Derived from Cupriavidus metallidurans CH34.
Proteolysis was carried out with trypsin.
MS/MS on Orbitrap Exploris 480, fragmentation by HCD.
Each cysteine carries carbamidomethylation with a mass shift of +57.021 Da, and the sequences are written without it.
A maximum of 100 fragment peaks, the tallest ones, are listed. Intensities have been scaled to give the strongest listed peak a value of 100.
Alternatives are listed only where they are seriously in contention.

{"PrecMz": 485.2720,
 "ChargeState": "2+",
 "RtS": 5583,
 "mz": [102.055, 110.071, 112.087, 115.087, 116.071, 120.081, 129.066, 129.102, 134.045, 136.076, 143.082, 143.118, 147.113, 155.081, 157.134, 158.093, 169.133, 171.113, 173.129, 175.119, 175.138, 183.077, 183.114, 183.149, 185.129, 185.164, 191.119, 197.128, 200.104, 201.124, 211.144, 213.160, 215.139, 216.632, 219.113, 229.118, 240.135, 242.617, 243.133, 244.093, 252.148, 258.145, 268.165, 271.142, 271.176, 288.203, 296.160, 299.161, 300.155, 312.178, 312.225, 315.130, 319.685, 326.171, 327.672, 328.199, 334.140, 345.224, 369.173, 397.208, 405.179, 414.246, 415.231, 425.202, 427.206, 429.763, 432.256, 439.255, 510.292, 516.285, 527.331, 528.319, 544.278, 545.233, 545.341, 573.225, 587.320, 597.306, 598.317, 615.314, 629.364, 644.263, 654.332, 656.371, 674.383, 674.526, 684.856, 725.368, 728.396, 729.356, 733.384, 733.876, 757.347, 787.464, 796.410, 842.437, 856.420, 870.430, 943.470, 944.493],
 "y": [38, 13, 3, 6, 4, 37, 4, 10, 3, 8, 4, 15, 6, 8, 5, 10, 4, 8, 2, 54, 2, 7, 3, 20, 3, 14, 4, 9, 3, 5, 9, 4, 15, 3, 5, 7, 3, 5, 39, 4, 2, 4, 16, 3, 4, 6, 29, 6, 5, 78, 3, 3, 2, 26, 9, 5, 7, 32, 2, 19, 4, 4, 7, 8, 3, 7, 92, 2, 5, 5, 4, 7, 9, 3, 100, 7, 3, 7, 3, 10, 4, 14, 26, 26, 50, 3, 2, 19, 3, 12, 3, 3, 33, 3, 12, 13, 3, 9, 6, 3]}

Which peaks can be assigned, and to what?
imm. E = 102.055 | imm. R-NH3 = 112.087 | a2 = 155.081 | y1-NH3 = 158.093 | y1 = 175.119 | b2 = 183.077 | y4^2 = 216.632 | int LSG-H2O = 240.135 | int LSG = 258.145 | a3 = 268.165 | y2-NH3 = 271.176 | y2 = 288.203 | b3 = 296.160 | y3-NH3 = 328.199 | y3 = 345.224 | a4 = 397.208 | y4-H2O = 414.246 | y4-NH3 = 415.231 | b4 = 425.202 | y4 = 432.256 | y5-H2O = 527.331 | y5-NH3 = 528.319 | y5 = 545.341 | y6-H2O = 656.371 | y6 = 674.383 | y7 = 787.464

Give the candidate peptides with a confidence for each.
  [Gln->pyro-Glu]-QALELSGLR (confidence 0.99)
Probably co-isolated: IPLDAFAAGLGDHR (3+, m/z 484.92): b2 = 211.144 | y2 = 312.178 | y3 = 427.206 | b4 = 439.255 | b5 = 510.292 | y5 = 597.306 | y6 = 654.332 | y7 = 725.368 | b7 = 728.396 | y8 = 796.410 | y9 = 943.470